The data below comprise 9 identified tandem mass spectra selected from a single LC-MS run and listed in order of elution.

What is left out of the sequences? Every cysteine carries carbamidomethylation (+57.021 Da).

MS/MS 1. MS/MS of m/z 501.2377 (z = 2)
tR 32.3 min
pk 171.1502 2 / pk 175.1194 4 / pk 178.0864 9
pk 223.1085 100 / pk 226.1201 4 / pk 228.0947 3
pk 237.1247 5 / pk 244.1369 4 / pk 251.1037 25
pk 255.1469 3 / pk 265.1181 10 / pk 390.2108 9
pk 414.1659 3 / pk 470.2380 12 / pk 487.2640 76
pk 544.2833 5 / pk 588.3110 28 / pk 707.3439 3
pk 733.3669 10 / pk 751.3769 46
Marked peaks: y1 175.1194, a2 223.1085, internal PGA 226.1201, internal YT-CO 237.1247, y5^2 244.1369, b2 251.1037, internal YT 265.1181, y4 390.2108, b3 414.1659, y5-NH3 470.2380, y5 487.2640, y6 588.3110, y7-H2O 733.3669, y7 751.3769
Possible identities:
  SYYTPGASR	0.99
Matched intensity: 93%

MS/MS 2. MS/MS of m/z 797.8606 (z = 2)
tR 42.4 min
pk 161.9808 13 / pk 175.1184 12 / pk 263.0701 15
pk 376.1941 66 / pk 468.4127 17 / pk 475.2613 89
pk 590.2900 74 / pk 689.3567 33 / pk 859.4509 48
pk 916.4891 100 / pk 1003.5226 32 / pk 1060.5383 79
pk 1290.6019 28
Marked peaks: y1 175.1184, internal M[Oxidation]D 263.0701, y3 376.1941, y4 475.2613, y5 590.2900, y6 689.3567, y8 859.4509, y9 916.4891, y10 1003.5226, y11 1060.5383
Possible identities:
  GTM[Oxidation]DNGSGGIVDVSNR	0.99
Matched intensity: 90%

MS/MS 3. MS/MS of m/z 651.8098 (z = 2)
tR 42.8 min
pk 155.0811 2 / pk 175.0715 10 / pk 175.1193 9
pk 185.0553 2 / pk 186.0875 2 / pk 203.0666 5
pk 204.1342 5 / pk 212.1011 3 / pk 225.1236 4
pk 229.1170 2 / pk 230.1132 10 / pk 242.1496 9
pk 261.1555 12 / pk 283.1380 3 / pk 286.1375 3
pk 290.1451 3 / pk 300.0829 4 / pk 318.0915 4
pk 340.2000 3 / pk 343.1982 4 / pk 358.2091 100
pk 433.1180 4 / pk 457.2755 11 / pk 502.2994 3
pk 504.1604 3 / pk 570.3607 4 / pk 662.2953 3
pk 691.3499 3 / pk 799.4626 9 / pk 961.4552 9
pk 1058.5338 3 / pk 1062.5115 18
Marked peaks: internal PG 155.0811, a2 175.0715, b2-H2O 185.0553, b2 203.0666, y2 204.1342, internal PGG 212.1011, internal TQ 230.1132, internal QI 242.1496, y3 261.1555, b3-H2O 300.0829, b3 318.0915, y4-H2O 340.2000, internal TQI 343.1982, y4 358.2091, b4 433.1180, y5 457.2755, b5 504.1604, y6 570.3607, y8 799.4626
Possible identities:
  DSDDATQIVPGGK	0.99
Matched intensity: 75%

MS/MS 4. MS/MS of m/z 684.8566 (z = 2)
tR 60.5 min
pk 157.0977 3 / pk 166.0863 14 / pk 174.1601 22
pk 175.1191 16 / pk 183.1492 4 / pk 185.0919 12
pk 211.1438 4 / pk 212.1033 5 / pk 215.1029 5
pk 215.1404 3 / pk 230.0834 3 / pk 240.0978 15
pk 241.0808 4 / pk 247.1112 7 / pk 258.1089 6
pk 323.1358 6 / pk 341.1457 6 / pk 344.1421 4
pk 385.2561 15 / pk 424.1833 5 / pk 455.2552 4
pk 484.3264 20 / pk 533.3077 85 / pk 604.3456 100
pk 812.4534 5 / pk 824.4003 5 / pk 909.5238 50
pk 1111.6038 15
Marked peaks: y1 175.1191, b2-H2O 240.0978, b2-NH3 241.0808, b2 258.1089, b3-H2O 341.1457, y3 385.2561, y8^2 455.2552, y4 484.3264, y7 812.4534, y8 909.5238, y10 1111.6038
Possible identities:
  EQTTPNVDVPLR	0.99
Matched intensity: 35%

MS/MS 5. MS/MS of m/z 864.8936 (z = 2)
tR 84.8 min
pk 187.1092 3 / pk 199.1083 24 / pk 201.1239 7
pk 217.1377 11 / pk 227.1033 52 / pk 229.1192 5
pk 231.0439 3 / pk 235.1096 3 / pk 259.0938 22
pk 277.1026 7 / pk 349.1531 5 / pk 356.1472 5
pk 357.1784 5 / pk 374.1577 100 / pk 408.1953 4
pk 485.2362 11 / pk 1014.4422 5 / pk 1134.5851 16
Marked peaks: internal PE-CO 199.1083, a2 201.1239, internal PE 227.1033, b2 229.1192, y2-H2O 259.0938, y2 277.1026, y3-H2O 356.1472, b3 357.1784, y3 374.1577, b5 485.2362, b10 1014.4422
Possible identities:
  DIQAGIDDGEVEIPEE	0.90
Matched intensity: 84%

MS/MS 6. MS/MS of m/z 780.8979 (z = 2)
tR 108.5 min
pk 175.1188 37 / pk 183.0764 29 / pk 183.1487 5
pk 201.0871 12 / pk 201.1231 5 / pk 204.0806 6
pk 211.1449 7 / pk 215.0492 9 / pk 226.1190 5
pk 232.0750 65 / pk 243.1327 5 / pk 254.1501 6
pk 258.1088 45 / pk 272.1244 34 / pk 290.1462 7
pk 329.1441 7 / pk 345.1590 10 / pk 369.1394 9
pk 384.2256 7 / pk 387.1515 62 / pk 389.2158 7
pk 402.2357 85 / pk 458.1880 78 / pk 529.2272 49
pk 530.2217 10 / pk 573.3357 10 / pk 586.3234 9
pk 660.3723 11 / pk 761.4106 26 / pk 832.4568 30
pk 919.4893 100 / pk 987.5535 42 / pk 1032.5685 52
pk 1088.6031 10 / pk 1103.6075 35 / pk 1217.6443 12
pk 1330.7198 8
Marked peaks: y1 175.1188, b2-H2O 183.0764, b2 201.0871, internal IS 201.1231, internal AAD 258.1088, b3 272.1244, y2 290.1462, internal AADA 329.1441, b4-H2O 369.1394, b4 387.1515, y3 389.2158, b5 458.1880, b6 529.2272, y5 573.3357, y6 660.3723, y7 761.4106, y8 832.4568, y9 919.4893, y10 1032.5685, y11 1103.6075
Possible identities:
  [Acetyl]-SAADAAISATSALVDR	0.99
Matched intensity: 68%

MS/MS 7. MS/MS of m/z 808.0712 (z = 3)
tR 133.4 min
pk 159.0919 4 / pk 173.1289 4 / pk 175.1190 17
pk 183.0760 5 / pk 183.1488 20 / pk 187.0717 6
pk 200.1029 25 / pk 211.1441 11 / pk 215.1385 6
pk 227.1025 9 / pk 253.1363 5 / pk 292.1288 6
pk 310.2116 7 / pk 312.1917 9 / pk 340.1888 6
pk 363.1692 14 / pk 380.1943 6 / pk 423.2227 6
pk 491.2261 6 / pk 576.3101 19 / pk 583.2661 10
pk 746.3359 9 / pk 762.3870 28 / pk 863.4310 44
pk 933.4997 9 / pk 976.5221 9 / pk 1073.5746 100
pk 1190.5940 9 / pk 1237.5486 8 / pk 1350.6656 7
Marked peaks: imm W 159.0919, y1 175.1190, b2-NH3 183.0760, internal LP-CO 183.1488, internal GE 187.0717, b2 200.1029, internal LP 211.1441, internal LT 215.1385, internal PE 227.1025, internal QY 292.1288, internal PLT 312.1917, internal PEI 340.1888, b3 363.1692, b4 491.2261, y5 576.3101, y6 762.3870, y7 863.4310, y8 976.5221, y9 1073.5746
Possible identities:
  AQYQPEIGGEYLPLTWSNSLR	0.90
Matched intensity: 81%

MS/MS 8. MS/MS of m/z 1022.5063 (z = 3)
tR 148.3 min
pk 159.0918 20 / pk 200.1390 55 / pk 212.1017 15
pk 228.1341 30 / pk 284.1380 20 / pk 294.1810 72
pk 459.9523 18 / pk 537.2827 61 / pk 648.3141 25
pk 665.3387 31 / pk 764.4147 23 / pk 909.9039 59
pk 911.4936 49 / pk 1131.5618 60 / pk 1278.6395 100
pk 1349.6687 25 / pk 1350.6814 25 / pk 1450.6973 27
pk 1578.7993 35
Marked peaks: imm W 159.0918, a2 200.1390, b2 228.1341, y2 294.1810, y4 537.2827, y5-NH3 648.3141, y5 665.3387, y6 764.4147, y7 911.4936, y9 1131.5618, y10 1278.6395, y11 1349.6687, y11+i 1350.6814, y12 1450.6973, y14 1578.7993
Possible identities:
  QVVAEEGAM[Oxidation]ALTTGLGATAFGYFVQGWFK	0.90
Matched intensity: 85%

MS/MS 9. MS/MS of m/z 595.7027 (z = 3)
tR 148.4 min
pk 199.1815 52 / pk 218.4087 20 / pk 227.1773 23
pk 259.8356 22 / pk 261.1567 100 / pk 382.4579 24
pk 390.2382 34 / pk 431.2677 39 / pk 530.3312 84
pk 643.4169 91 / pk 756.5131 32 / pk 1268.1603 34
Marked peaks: a2 199.1815, b2 227.1773, y2 261.1567, b3 390.2382, y4 431.2677, y5 530.3312, y6 643.4169
Possible identities:
  LLYLLGVEQIIVGINK	0.90
Matched intensity: 76%

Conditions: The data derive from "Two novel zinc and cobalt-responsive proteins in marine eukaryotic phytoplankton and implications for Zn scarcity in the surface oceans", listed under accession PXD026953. Sample conditions: organism: Thalassiosira pseudonana; strain: CCMP1335; material: whole cells; treatment: cobalt added (no zinc); time: log phase; medium: EDTA-buffered trace metal seawater medium. The proteins were cleaved with trypsin. Mass spectrometer: Q Exactive.